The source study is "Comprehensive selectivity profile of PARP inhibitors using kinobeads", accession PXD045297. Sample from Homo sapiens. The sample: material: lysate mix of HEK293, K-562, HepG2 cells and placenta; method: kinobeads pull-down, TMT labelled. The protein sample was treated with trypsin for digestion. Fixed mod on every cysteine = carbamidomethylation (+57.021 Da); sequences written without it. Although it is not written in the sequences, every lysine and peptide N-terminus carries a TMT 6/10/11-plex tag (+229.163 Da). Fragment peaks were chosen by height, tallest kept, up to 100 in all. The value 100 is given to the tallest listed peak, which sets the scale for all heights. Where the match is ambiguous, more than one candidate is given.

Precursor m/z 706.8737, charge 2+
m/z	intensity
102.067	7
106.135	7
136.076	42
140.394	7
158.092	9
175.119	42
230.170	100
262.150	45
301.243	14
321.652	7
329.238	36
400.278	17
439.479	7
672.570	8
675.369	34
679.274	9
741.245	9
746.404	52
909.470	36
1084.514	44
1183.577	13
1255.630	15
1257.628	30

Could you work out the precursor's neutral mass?
The value is 1411.733 Da, the product of (m/z − 1.00728) and 2.

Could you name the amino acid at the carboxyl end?
Arginine, symbol R.

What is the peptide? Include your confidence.
VASGMAYLESR - 99%

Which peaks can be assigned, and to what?
tag ion	230.170
b6	746.404
y2	262.150
y10	1084.514
y1	175.119
Imm-Y	136.076
b1	329.238
b7	909.470
b5	675.369
b2	400.278
a1	301.243
y1-17	158.092

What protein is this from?
Tyrosine-protein kinase FRK (FRK, P42685), residues 338 to 348.

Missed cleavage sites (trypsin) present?
None.

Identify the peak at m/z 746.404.
m/z 746.404 represents b6, namely the first 6 residues (VASGMA), charge 1+.

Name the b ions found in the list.
b1, b2, b5, b6 and b7.